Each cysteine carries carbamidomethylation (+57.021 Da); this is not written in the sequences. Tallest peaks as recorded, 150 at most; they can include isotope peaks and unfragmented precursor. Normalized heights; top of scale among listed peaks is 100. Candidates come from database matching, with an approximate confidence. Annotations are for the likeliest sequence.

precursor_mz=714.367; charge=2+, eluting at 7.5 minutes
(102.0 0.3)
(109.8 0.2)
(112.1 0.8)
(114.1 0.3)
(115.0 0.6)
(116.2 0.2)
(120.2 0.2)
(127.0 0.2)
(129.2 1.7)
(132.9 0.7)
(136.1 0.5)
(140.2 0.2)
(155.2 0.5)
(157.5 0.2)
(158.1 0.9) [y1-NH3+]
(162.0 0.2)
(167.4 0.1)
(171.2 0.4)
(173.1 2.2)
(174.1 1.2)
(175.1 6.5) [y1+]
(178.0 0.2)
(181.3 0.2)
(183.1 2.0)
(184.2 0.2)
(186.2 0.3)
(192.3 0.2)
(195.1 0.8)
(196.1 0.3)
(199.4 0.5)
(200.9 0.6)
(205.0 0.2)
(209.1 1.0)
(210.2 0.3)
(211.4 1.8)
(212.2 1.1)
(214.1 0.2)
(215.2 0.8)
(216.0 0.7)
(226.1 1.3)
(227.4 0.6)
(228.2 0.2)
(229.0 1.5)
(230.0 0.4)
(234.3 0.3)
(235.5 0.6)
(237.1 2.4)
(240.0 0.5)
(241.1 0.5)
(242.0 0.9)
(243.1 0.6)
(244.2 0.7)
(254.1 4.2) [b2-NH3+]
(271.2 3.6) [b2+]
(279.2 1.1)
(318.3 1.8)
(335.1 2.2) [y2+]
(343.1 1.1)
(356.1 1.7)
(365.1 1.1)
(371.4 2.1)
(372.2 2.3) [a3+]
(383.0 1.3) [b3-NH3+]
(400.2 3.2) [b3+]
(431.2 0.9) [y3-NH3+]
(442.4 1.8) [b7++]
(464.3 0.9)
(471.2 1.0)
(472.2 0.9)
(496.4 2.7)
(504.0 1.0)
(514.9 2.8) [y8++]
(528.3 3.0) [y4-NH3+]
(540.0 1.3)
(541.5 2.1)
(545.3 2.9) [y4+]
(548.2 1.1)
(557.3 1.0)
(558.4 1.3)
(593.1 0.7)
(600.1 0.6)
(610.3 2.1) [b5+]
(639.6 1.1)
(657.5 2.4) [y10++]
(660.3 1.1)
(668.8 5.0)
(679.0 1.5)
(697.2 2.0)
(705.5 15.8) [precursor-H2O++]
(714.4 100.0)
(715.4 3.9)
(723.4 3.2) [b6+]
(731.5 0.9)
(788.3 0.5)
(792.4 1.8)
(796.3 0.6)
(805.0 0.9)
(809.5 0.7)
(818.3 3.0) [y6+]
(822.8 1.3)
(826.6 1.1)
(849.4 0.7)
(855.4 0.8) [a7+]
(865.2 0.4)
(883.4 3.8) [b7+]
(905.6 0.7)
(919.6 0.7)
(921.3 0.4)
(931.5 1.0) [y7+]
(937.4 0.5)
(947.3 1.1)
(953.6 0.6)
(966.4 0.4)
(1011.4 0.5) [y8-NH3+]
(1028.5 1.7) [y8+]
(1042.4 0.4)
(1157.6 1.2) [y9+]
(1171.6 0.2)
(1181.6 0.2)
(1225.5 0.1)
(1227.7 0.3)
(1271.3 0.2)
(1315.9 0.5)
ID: NREPLICPLCR (high, 99%)
Modifications: only the fixed ones | Elemental formula: C59H102N20O17S2 | Share of listed intensity explained: 28% | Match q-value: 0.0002 | Measured neutral mass: 1426.719 Da | Residues the ladder does not order: P8-L9

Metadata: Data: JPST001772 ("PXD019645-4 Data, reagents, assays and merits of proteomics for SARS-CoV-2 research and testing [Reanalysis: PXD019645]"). Protease: trypsin. The instrument used was Orbitrap Fusion Lumos. Low-resolution MS/MS; allow 0.5 m/z on fragment masses.